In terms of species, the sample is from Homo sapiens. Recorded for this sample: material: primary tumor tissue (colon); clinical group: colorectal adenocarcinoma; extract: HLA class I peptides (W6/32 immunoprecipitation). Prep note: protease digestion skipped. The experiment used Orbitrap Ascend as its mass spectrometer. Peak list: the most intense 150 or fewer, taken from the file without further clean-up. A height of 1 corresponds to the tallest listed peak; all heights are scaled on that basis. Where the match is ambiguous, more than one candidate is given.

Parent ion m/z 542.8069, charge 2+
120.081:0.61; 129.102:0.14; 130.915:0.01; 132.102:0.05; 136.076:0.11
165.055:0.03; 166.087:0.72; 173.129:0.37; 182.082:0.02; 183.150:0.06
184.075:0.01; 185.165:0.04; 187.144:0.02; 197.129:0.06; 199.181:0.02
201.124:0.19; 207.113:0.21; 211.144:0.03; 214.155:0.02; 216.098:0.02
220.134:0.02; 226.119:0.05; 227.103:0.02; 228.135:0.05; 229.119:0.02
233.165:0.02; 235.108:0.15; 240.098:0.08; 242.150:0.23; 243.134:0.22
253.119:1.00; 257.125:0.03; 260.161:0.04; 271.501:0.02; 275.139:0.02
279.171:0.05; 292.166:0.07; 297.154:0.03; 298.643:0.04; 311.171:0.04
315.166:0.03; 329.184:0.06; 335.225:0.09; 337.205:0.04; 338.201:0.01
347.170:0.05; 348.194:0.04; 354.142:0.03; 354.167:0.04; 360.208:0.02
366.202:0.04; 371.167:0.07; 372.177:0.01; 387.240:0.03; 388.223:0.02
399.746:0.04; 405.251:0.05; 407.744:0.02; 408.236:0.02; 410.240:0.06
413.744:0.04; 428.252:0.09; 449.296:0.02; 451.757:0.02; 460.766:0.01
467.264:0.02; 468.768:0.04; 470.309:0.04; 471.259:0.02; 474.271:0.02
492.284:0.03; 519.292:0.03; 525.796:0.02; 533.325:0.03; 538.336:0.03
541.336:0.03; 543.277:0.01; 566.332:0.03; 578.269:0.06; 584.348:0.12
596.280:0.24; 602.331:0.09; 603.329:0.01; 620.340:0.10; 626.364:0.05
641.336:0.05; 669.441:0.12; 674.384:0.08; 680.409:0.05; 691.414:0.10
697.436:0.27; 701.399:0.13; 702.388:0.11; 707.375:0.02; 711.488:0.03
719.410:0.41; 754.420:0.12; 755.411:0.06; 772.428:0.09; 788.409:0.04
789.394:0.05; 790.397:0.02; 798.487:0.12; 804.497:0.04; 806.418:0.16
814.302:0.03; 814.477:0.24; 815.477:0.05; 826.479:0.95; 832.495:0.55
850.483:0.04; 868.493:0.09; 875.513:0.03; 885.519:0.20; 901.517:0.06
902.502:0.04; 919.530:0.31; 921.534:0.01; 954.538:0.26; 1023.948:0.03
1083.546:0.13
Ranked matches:
- YKINTVISF | 0.99
Modified residues: none
Chemical formula: C52H81N11O14
Cleavages seen: 8 of 8
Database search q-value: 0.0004
Protein: Probable C-mannosyltransferase DPY19L4 (DPY19L4, Q7Z388)
Protein positions: 713-721
Protein's organism: Homo sapiens
Explained peaks:
imm F	120.081
imm Y	136.076
y1	166.087
internal NT	216.098
internal IN	228.135
y2-18	235.108
y2	253.119
b2-17	275.139
b2	292.166
internal NTV-18	297.154
internal INT-18	311.171
internal NTV	315.166
internal INT	329.184
y3-18	348.194
b6(2+)	360.208
y3	366.202
b3-18	387.240
b3-17	388.223
b3	405.251
b7-18(2+)	407.744
b7-17(2+)	408.236
internal INTV	428.252
b8-17(2+)	451.757
b4	519.292
b5-18	602.331
b5	620.340
a6	691.414
b6-18	701.399
b6-17	702.388
b6	719.410
a7	804.497
b7-18	814.477
b7-18 M+1	815.477
b7	832.495
b8-18	901.517
b8-17	902.502
b8	919.530
y8	921.534
Probable second peptide in the scan: SLIRNLEQL (2+, m/z 543.32): y1 132.102, b2 201.124, y2 260.161, b4 470.309, b5 584.348, b6 697.436, y6 772.428, b7 826.479, y7 885.519, b8 954.538